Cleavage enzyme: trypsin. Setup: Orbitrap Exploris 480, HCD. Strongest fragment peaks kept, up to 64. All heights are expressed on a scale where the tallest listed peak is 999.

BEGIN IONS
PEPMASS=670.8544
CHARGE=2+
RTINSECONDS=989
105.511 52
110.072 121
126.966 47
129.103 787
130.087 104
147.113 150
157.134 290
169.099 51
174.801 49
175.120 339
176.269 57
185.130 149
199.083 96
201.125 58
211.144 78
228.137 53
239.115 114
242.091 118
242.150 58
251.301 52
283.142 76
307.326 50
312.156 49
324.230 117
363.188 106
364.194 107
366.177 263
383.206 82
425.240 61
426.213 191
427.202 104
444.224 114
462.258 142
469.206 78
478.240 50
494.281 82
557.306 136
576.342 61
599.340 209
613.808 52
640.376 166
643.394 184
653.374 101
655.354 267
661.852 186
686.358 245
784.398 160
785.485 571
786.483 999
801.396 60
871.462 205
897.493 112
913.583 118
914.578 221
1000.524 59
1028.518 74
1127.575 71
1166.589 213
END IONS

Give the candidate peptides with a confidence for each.
GRVGAVDELPGDR (0.99)

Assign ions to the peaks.
  175.120 y1
  228.137 int. VGA
  426.213 y4-H2O
  427.202 y4-NH3
  444.224 y4
  557.306 y5
  655.354 b7
  661.852 precursor-H2O 2+
  686.358 y6
  784.398 b8
  897.493 b9
  1028.518 y10
  1127.575 y11
  1166.589 b12

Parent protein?
Heterodisulfide reductase subunit A (SAMN02745218_02306, A0A1M5BTQ4, Desulfofundulus australicus), residues 474 to 486 (other genes whose proteins hold it: 2).

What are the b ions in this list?
b7, b8, b9 and b12.